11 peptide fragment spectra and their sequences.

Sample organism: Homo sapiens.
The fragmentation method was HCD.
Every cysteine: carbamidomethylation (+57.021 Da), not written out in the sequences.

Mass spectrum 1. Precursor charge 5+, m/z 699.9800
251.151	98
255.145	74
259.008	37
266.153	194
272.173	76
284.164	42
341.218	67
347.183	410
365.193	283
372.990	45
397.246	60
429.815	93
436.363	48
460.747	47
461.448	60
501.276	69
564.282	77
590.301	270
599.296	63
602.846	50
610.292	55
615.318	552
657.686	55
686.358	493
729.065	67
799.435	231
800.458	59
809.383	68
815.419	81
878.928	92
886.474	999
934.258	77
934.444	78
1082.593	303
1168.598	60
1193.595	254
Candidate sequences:
1) HVQPQPQPKPQVQLHVQSQTQPVSLANTQPR [0.90]
Residues whose order the peaks leave open: H1-Q3, P4-Q5, P6-Q7, P8-Q19, T20-Q21, P22-V23, T28-Q29, P30-R31
Identified fragments: 251.151 = int LH; 255.145 = y2-17; 272.173 = y2; 341.218 = int VQL; 347.183 = b3-18; 365.193 = b3; 397.246 = int PVSL; 501.276 = y4; 590.301 = b5; 615.318 = y5; 686.358 = y6; 729.065 = b19^3+; 799.435 = y7; 815.419 = b7; 886.474 = y8; 1082.593 = y10

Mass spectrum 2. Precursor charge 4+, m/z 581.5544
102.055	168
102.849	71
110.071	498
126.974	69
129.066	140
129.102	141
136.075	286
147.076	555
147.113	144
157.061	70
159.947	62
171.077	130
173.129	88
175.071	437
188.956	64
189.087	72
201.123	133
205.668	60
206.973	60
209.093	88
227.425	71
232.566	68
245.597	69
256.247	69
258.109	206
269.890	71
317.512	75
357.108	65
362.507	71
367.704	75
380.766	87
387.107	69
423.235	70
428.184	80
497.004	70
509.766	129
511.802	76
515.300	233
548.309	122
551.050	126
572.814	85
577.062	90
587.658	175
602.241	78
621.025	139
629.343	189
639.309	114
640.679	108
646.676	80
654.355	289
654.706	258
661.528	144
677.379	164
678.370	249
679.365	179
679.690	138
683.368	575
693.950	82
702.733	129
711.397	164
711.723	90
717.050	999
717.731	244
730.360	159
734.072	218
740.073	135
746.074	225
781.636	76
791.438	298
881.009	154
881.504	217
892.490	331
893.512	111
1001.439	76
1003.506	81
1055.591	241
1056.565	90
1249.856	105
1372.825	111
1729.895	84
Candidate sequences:
1) SSTSTVPRITTHYTIYPRDK [0.99]
Residues whose order the peaks leave open: T5-V6, P7-Y13, P17-D19
Identified fragments: 110.071 = H immonium; 129.102 = y1-18; 136.075 = Y immonium; 147.076 = a2; 147.113 = y1; 157.061 = b2-18; 171.077 = int ST-18; 173.129 = int TV-28; 175.071 = b2; 189.087 = int ST; 201.123 = int TV; 258.109 = b3-18; 515.300 = y4; 577.062 = precursor-18^4+; 587.658 = y14^3+; 654.355 = y16^3+; 678.370 = y5; 683.368 = y17^3+; 717.050 = y18^3+; 746.074 = y19^3+; 791.438 = y6; 892.490 = y7

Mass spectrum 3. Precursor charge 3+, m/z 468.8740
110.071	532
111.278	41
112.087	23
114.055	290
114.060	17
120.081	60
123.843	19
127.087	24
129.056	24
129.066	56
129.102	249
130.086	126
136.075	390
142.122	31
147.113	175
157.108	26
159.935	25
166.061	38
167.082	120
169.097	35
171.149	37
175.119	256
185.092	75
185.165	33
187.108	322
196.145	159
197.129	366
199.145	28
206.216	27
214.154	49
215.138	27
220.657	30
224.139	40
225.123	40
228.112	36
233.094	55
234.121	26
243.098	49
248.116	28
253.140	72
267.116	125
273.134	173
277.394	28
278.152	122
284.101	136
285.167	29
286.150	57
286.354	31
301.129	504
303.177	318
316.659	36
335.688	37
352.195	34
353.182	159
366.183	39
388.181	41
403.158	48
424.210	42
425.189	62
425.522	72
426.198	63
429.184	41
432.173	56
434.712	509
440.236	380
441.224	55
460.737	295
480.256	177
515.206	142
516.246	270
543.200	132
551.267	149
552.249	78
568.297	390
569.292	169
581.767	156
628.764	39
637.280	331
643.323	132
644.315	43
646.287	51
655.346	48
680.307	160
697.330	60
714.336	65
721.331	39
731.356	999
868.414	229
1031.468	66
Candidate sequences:
1) (ac)-AEMYHYQHQR [0.99]
Residues whose order the peaks leave open: none
Identified fragments: 110.071 = H immonium; 112.087 = R-17 immonium; 114.055 = b1; 136.075 = Y immonium; 157.108 = y1-18; 175.119 = y1; 243.098 = b2; 273.134 = int YH-28; 285.167 = y2-18; 286.150 = y2-17; 301.129 = int YH; 303.177 = y2; 366.183 = y5^2+; 388.181 = y8^3+; 426.198 = y6-17^2+; 434.712 = y6^2+; 440.236 = y3; 516.246 = y7^2+; 551.267 = y4-17; 568.297 = y4; 581.767 = y8^2+; 637.280 = y9-18^2+; 646.287 = y9^2+; 714.336 = y5-17; 731.356 = y5; 868.414 = y6; 1031.468 = y7

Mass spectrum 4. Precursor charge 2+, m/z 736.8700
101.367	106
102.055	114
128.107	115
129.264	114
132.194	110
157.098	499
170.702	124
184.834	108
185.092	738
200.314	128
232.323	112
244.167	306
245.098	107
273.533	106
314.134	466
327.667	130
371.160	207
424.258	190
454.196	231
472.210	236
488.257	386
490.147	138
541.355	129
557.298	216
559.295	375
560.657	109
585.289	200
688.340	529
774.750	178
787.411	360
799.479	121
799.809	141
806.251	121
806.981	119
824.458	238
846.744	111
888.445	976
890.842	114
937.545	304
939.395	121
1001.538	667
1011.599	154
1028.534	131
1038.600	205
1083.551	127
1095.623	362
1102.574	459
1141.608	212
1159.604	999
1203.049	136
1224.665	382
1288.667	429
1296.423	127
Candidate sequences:
1) SPEGTLTVEAPM(ox)PK [0.99]
Residues whose order the peaks leave open: S1-P2, P11-M12, P13-K14
Identified fragments: 102.055 = E immonium; 157.098 = a2; 185.092 = b2; 244.167 = y2; 245.098 = int PM(ox); 314.134 = b3; 371.160 = b4; 424.258 = y4-64; 454.196 = b5-18; 472.210 = b5; 488.257 = y4; 557.298 = a6; 559.295 = y5; 585.289 = b6; 688.340 = y6; 787.411 = y7; 824.458 = y8-64; 888.445 = y8; 937.545 = y9-64; 1001.538 = y9; 1102.574 = y10; 1141.608 = y11-18; 1159.604 = y11; 1288.667 = y12

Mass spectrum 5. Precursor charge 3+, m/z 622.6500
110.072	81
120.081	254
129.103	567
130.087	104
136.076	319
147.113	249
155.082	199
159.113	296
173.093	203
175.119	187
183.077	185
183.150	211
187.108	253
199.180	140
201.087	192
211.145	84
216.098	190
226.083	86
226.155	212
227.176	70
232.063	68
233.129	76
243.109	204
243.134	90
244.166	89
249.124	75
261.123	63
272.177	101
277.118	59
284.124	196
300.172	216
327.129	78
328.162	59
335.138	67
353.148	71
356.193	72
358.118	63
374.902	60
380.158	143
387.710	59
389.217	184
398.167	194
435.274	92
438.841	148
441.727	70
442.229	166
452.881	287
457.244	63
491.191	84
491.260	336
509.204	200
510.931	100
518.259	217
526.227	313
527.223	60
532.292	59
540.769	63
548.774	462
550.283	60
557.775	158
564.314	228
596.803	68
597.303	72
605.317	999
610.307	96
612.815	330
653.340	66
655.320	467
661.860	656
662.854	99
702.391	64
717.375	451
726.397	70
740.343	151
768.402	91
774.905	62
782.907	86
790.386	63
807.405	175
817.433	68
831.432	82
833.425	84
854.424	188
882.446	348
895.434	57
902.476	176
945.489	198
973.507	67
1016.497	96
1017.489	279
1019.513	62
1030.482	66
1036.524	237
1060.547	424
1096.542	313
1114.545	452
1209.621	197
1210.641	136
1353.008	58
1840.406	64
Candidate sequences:
1) EATNQLLDVNLHENQK [0.99]
Residues whose order the peaks leave open: E1-A2, N4-Q5, N14-Q15
Identified fragments: 110.072 = H immonium; 129.103 = y1-18; 130.087 = y1-17; 147.113 = y1; 173.093 = a2; 183.077 = b2-18; 201.087 = b2; 284.124 = b3-18; 328.162 = y5^2+; 356.193 = int NQL; 389.217 = y3; 398.167 = b4-18; 441.727 = y7^2+; 442.229 = int LDVN; 457.244 = int TNQL; 491.260 = y8^2+; 518.259 = y4; 526.227 = b5-18; 548.774 = y9^2+; 596.803 = y10-17^2+; 597.303 = y10-17^2+ M+1; 605.317 = y10^2+; 653.340 = y11-17^2+; 655.320 = y5; 661.860 = y11^2+; 717.375 = y12-17^2+; 768.402 = y6; 782.907 = y13^2+; 882.446 = y7; 1096.542 = y9; 1209.621 = y10

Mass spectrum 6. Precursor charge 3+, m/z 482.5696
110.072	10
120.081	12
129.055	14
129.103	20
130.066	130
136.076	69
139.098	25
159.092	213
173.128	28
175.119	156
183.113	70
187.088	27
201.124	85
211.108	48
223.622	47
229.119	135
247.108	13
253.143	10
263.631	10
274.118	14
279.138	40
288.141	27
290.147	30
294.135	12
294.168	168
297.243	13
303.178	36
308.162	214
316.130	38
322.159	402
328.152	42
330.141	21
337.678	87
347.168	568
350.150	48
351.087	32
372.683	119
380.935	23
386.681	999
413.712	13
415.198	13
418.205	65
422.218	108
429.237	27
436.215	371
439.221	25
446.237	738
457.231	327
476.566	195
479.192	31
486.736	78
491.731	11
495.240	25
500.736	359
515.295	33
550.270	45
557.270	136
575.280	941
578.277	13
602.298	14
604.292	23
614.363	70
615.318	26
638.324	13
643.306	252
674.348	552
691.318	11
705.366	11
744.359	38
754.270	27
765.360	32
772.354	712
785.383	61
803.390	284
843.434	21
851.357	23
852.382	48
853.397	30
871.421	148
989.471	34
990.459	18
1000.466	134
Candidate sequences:
1) RHYWEVEVGDR [0.99]
Residues whose order the peaks leave open: R1-H2
Identified fragments: 110.072 = H immonium; 136.076 = Y immonium; 159.092 = W immonium; 175.119 = y1; 223.622 = y4^2+; 229.119 = b3^2+; 279.138 = y5-18^2+; 288.141 = y5^2+; 290.147 = y2; 294.168 = b2; 316.130 = int WE; 322.159 = b4^2+; 330.141 = y3-17; 337.678 = y6^2+; 347.168 = y3; 350.150 = int YW; 386.681 = b5^2+; 415.198 = int WEV; 429.237 = a3; 436.215 = b6^2+; 439.221 = b3-18; 446.237 = y4; 457.231 = b3; 476.566 = precursor-18^3+; 479.192 = int YWE; 491.731 = b7-18^2+; 495.240 = y8^2+; 500.736 = b7^2+; 550.270 = b8^2+; 557.270 = y5-18; 575.280 = y5; 615.318 = a4; 643.306 = b4; 674.348 = y6; 744.359 = a5; 772.354 = b5; 785.383 = y7-18; 803.390 = y7; 871.421 = b6; 989.471 = y8; 1000.466 = b7

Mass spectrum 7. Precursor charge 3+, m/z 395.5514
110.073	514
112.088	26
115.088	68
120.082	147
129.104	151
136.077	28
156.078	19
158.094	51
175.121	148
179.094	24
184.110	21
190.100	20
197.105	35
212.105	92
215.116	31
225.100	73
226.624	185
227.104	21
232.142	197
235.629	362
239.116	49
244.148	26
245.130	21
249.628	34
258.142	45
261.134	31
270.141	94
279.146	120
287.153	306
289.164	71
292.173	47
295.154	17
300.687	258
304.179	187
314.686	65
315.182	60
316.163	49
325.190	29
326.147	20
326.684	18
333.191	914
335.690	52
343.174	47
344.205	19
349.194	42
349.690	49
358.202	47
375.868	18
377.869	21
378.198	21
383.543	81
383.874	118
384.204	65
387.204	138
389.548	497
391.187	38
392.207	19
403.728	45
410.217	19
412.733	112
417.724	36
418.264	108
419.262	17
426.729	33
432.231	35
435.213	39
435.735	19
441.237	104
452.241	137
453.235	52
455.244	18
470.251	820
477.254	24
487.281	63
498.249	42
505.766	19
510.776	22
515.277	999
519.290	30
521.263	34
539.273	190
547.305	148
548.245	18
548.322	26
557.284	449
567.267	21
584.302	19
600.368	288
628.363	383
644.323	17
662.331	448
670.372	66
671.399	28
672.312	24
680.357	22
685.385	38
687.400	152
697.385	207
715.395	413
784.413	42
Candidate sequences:
1) FRPNLSHTGR [0.99]
Residues whose order the peaks leave open: none
Identified fragments: 110.073 = H immonium; 112.088 = R-17 immonium; 120.082 = F immonium; 158.094 = y1-17; 175.121 = y1; 184.110 = int PN-28; 197.105 = int SH-28; 212.105 = int PN; 215.116 = y2-17; 225.100 = int SH; 226.624 = y4-18^2+; 232.142 = y2; 235.629 = y4^2+; 239.116 = int HT; 249.628 = b4-17^2+; 258.142 = b4^2+; 270.141 = y5-18^2+; 279.146 = y5^2+; 287.153 = b2-17; 304.179 = b2; 314.686 = b5^2+; 315.182 = y3-18; 316.163 = y3-17; 325.190 = int PNL; 326.147 = int SHT; 326.684 = y6-18^2+; 333.191 = y3; 335.690 = y6^2+; 349.194 = b6-18^2+; 349.690 = b6-17^2+; 358.202 = b6^2+; 384.204 = b3-17; 389.548 = precursor-18^3+; 417.724 = b7-18^2+; 426.729 = b7^2+; 432.231 = y8-18^2+; 441.237 = y8^2+; 452.241 = y4-18; 470.251 = y4; 477.254 = b8^2+; 487.281 = a4; 498.249 = b4-17; 505.766 = b9^2+; 510.776 = y9-17^2+; 515.277 = b4; 519.290 = y9^2+; 539.273 = y5-18; 557.284 = y5; 600.368 = a5; 628.363 = b5; 670.372 = y6; 687.400 = a6; 697.385 = b6-18; 715.395 = b6; 784.413 = y7

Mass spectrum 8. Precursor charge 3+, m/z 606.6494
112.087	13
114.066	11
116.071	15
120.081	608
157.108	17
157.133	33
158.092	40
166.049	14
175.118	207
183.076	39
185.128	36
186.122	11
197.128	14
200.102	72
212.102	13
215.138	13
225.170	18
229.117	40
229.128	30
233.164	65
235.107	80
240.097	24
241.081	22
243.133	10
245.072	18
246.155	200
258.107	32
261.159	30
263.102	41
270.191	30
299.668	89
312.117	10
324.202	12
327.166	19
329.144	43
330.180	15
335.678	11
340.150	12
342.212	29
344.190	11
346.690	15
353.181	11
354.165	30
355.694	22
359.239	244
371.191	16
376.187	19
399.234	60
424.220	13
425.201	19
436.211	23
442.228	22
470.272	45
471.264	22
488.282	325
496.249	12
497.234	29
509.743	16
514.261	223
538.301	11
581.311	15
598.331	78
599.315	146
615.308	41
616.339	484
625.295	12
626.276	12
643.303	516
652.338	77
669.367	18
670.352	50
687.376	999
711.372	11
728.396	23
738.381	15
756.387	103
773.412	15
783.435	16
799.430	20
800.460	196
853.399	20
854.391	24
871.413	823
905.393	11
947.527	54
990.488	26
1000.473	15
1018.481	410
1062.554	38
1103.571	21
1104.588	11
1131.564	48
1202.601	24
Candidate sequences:
1) RLEDEIDFLAQELAR [0.99]
Residues whose order the peaks leave open: R1-L2
Identified fragments: 112.087 = R-17 immonium; 120.081 = F immonium; 157.108 = y1-18; 157.133 = int LA-28; 158.092 = y1-17; 175.118 = y1; 185.128 = int LA; 200.102 = int AQ; 215.138 = int LE-28; 229.117 = int ID; 229.128 = y2-17; 233.164 = int FL-28; 235.107 = int DF-28; 240.097 = int QE-18; 243.133 = int LE; 246.155 = y2; 258.107 = int QE; 261.159 = int FL; 263.102 = int DF; 270.191 = b2; 299.668 = y5-18^2+; 329.144 = int AQE; 335.678 = y6-17^2+; 342.212 = y3-17; 344.190 = y6^2+; 353.181 = int QEL-18; 359.239 = y3; 371.191 = int QEL; 376.187 = int IDF; 399.234 = b3; 436.211 = b7^2+; 442.228 = int LAQE; 470.272 = y4-18; 488.282 = y4; 496.249 = b4-18; 497.234 = b4-17; 509.743 = b8^2+; 514.261 = b4; 598.331 = y5-18; 599.315 = y5-17; 615.308 = a5; 616.339 = y5; 625.295 = b5-18; 626.276 = b5-17; 643.303 = b5; 669.367 = y6-18; 670.352 = y6-17; 687.376 = y6; 728.396 = a6; 738.381 = b6-18; 756.387 = b6; 783.435 = y7-17; 800.460 = y7; 853.399 = b7-18; 854.391 = b7-17; 871.413 = b7; 947.527 = y8; 990.488 = a8; 1000.473 = b8-18; 1018.481 = b8; 1062.554 = y9; 1103.571 = a9; 1131.564 = b9; 1202.601 = b10

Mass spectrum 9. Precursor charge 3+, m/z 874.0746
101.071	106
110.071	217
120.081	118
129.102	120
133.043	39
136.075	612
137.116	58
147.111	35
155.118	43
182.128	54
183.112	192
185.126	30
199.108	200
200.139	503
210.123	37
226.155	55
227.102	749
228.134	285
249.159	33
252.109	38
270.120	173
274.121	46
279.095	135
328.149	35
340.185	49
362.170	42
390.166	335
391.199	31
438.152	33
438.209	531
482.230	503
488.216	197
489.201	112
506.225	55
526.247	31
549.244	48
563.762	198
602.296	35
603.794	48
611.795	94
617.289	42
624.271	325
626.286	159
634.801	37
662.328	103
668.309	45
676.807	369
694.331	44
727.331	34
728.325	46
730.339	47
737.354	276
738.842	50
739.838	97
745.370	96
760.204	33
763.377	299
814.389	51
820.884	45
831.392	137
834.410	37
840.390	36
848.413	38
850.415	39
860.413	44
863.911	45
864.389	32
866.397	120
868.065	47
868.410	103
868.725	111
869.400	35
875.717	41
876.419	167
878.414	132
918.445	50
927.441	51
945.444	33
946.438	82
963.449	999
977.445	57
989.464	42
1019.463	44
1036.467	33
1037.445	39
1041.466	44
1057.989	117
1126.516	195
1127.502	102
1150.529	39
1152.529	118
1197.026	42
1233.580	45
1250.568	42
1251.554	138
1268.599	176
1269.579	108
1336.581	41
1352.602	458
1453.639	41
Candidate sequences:
1) QVYDPKYCLTPEYPELGEPAHN [0.99]
Residues whose order the peaks leave open: Q1-V2, P5-L9, P11-E12, G17-E18, P19-A20, H21-N22
Identified fragments: 101.071 = a1; 110.071 = H immonium; 133.043 = C(cam) immonium; 136.075 = Y immonium; 199.108 = int TP; 200.139 = a2; 210.123 = b2-18; 226.155 = int PK; 227.102 = int PE; 228.134 = b2; 252.109 = y2-18; 270.120 = y2; 274.121 = int CL; 279.095 = int YD; 328.149 = int TPE; 340.185 = int PEL; 390.166 = int PEY; 391.199 = b3; 438.209 = y4; 482.230 = y9^2+; 488.216 = b4-18; 489.201 = b4-17; 506.225 = b4; 526.247 = int PELGE; 549.244 = y5-18; 563.762 = y10^2+; 624.271 = y6; 626.286 = b10-17^2+; 634.801 = b10^2+; 662.328 = int PKYCL; 676.807 = y12^2+; 727.331 = y13^2+; 737.354 = y7; 738.842 = b12-18^2+; 763.377 = int PKYCLT; 866.397 = y8; 868.065 = precursor-18^3+; 868.410 = precursor-17^3+; 869.400 = b14-17^2+; 876.419 = b7-18; 945.444 = y9-18; 946.438 = y9-17; 963.449 = y9; 1036.467 = b8-18; 1037.445 = b8-17; 1057.989 = y18^2+; 1126.516 = y10; 1150.529 = b9-17; 1197.026 = y20^2+; 1250.568 = b10-18; 1251.554 = b10-17; 1268.599 = b10; 1352.602 = y12; 1453.639 = y13

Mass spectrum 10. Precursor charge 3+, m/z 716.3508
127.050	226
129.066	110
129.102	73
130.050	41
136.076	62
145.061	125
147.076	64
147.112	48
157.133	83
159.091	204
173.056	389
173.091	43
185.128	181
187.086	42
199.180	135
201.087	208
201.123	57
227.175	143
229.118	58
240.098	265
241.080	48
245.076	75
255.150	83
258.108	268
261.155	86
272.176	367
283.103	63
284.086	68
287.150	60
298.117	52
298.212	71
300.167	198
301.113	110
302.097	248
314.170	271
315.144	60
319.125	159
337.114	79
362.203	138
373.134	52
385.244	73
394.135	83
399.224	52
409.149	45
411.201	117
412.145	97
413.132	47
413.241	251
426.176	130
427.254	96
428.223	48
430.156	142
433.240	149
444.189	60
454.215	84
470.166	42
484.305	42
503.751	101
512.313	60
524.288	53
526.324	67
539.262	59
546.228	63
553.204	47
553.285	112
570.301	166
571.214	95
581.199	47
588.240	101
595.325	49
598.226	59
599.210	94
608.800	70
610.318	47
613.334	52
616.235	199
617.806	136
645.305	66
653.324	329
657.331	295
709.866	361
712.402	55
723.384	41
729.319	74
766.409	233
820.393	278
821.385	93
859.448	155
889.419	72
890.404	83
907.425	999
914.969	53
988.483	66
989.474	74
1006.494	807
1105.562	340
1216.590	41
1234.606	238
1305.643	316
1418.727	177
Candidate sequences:
1) GDEQWILAEVVSYSHATNK [0.99]
Residues whose order the peaks leave open: G1-D2
Identified fragments: 129.102 = y1-18; 136.076 = Y immonium; 145.061 = a2; 147.112 = y1; 157.133 = int LA-28; 159.091 = W immonium; 173.056 = b2; 173.091 = y3-17^2+; 185.128 = int LA; 199.180 = int IL-28; 201.087 = int AE; 201.123 = int EV-28; 227.175 = int IL; 229.118 = int EV; 240.098 = int EQ-18; 245.076 = int DE; 258.108 = int EQ; 261.155 = y2; 284.086 = b3-18; 287.150 = int QW-28; 298.212 = int ILA; 302.097 = b3; 314.170 = int LAE; 315.144 = int QW; 362.203 = y3; 373.134 = int DEQ; 399.224 = int AEVV; 412.145 = b4-18; 413.132 = b4-17; 413.241 = int LAEV; 426.176 = int EQW-18; 427.254 = int ILAE; 430.156 = b4; 433.240 = y4; 444.189 = int EQW; 454.215 = y8^2+; 503.751 = y9^2+; 553.285 = y10^2+; 570.301 = y5; 588.240 = a5; 598.226 = b5-18; 599.210 = b5-17; 608.800 = y11-18^2+; 616.235 = b5; 617.806 = y11^2+; 653.324 = y12^2+; 657.331 = y6; 709.866 = y13^2+; 729.319 = b6; 766.409 = y14^2+; 820.393 = y7; 859.448 = y15^2+; 889.419 = y8-18; 890.404 = y8-17; 907.425 = y8; 914.969 = y16-17^2+; 988.483 = y9-18; 989.474 = y9-17; 1006.494 = y9; 1105.562 = y10; 1216.590 = y11-18; 1234.606 = y11; 1305.643 = y12; 1418.727 = y13

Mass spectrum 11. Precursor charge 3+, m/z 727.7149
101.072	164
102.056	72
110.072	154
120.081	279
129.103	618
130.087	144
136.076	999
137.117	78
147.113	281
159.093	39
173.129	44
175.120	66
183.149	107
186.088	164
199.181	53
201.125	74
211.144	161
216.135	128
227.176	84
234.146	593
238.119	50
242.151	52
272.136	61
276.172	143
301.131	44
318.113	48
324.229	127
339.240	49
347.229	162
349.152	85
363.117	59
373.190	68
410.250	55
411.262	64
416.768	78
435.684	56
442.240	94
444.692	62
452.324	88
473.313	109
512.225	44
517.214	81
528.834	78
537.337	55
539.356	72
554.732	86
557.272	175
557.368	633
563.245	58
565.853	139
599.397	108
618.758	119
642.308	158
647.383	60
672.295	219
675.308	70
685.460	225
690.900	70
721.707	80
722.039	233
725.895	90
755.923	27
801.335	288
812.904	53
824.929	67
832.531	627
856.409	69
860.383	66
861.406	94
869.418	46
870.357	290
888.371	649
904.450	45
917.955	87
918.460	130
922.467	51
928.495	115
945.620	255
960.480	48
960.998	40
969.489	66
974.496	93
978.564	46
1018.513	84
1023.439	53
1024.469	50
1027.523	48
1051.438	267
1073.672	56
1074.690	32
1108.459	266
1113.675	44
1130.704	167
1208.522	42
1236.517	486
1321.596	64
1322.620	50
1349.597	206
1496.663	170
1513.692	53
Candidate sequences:
1) RDGIDDESYGQIFKPIISK [0.99]
Residues whose order the peaks leave open: R1-D2, G3-I4
Identified fragments: 101.072 = Q immonium; 102.056 = E immonium; 120.081 = F immonium; 129.103 = y1-18; 130.087 = y1-17; 136.076 = Y immonium; 147.113 = y1; 173.129 = int IS-28; 183.149 = int PI-28; 186.088 = int GQ; 199.181 = int II-28; 201.125 = int IS; 211.144 = int PI; 216.135 = y2-18; 227.176 = int II; 234.146 = y2; 242.151 = int QI; 272.136 = b2; 276.172 = int FK; 324.229 = int PII; 339.240 = int KPI; 347.229 = y3; 349.152 = int YGQ; 411.262 = int PIIS; 416.768 = y7^2+; 435.684 = b8-18^2+; 442.240 = b4; 444.692 = b8^2+; 452.324 = int KPII; 473.313 = y8^2+; 517.214 = b9-18^2+; 528.834 = y9-17^2+; 537.337 = y9^2+; 539.356 = y5-18; 554.732 = b10^2+; 557.272 = b5; 557.368 = y5; 565.853 = y10^2+; 618.758 = b11^2+; 647.383 = y11^2+; 672.295 = b6; 675.308 = b12^2+; 685.460 = y6; 690.900 = y12^2+; 721.707 = precursor-18^3+; 722.039 = precursor-17^3+; 801.335 = b7; 832.531 = y7; 861.406 = b15^2+; 870.357 = b8-18; 888.371 = b8; 917.955 = b16^2+; 918.460 = b16^2+ M+1; 945.620 = y8; 974.496 = b17^2+; 1023.439 = a9; 1051.438 = b9; 1073.672 = y9; 1108.459 = b10; 1113.675 = y10-17; 1130.704 = y10; 1208.522 = a11; 1236.517 = b11; 1349.597 = b12; 1496.663 = b13